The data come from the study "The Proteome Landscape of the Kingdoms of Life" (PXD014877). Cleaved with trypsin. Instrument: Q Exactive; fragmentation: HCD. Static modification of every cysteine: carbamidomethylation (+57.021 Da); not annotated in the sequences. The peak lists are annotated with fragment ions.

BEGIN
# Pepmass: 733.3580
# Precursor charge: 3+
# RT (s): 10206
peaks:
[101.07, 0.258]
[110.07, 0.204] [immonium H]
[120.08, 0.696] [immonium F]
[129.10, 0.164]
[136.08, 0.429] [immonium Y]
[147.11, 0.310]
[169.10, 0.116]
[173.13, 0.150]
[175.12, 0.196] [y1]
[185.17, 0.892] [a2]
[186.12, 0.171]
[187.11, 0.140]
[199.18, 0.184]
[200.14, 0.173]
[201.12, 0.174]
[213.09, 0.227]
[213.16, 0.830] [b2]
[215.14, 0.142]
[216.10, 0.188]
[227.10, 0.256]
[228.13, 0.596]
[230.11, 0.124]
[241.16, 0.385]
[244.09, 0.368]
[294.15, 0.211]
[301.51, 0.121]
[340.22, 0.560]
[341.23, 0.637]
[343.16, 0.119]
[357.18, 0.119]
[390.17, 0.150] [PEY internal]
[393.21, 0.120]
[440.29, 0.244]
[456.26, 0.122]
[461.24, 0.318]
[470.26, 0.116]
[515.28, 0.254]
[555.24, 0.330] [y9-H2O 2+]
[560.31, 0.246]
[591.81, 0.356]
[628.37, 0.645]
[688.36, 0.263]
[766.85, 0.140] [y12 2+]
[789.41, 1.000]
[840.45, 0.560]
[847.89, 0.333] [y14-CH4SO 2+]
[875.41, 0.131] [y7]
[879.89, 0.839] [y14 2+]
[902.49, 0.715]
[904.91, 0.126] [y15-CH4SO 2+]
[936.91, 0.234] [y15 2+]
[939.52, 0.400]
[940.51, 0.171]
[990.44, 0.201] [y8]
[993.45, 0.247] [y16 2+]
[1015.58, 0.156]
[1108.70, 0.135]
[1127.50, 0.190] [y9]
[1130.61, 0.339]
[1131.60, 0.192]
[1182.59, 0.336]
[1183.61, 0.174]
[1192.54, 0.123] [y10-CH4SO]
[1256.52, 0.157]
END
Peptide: VLLNPEYLEHDAYAM[+15.9949]FTR
Confidence: 0.99
Modifications: oxidation on M15 | Theoretical neutral mass: 2197.0514 Da | Error: +0.4 ppm | Bond coverage: 8 of 17 | Taxon: Gallus gallus | Neutral mass: 2197.052 Da